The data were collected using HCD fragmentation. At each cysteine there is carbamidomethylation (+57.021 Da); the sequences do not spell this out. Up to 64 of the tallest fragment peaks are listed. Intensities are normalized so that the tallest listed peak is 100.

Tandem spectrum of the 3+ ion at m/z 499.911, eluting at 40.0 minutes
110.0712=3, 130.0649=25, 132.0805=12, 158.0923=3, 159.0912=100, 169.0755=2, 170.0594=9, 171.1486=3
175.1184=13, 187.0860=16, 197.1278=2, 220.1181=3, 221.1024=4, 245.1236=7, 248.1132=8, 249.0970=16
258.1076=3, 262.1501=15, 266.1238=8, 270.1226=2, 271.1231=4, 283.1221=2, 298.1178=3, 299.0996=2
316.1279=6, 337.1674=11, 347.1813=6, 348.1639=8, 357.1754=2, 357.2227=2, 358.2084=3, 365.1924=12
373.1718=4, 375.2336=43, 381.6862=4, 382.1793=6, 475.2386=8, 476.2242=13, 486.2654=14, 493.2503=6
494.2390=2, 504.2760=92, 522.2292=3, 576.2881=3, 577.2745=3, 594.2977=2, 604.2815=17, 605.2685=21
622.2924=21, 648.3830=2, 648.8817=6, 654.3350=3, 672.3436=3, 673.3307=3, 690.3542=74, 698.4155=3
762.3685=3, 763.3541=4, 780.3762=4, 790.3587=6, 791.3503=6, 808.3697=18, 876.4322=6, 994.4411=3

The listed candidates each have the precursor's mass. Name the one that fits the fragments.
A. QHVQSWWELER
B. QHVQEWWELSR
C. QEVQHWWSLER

Final answer: B, QHVQEWWELSR.

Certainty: very strong, 99%
Identified fragments:
159.09 Imm-W
504.28 y_4
690.35 y_5
375.23 y_3
622.29 b_5
605.27 b_5-NH3
808.37 b_6
604.28 b_5-H2O
249.10 b_2-NH3
262.15 y_2
486.27 y_4-H2O
175.12 y_1
476.22 b_4-NH3
365.19 b_3
337.17 y_5-NH3++
475.24 b_4-H2O
248.11 b_2-H2O
266.12 b_2
348.16 b_3-NH3
245.12 y_2-NH3
790.36 b_6-H2O
347.18 b_3-H2O
791.35 b_6-NH3
316.13 int(EW)
493.25 b_4
876.43 y_6
780.38 a_6
158.09 y_1-NH3
358.21 y_3-NH3
673.33 y_5-NH3
110.07 Imm-H
672.34 y_5-H2O
258.11 int(QE)
298.12 int(EW-H2O)
994.44 b_7
594.30 a_5
494.24 precursor-NH3+++
357.18 int(VQE)
357.22 y_3-H2O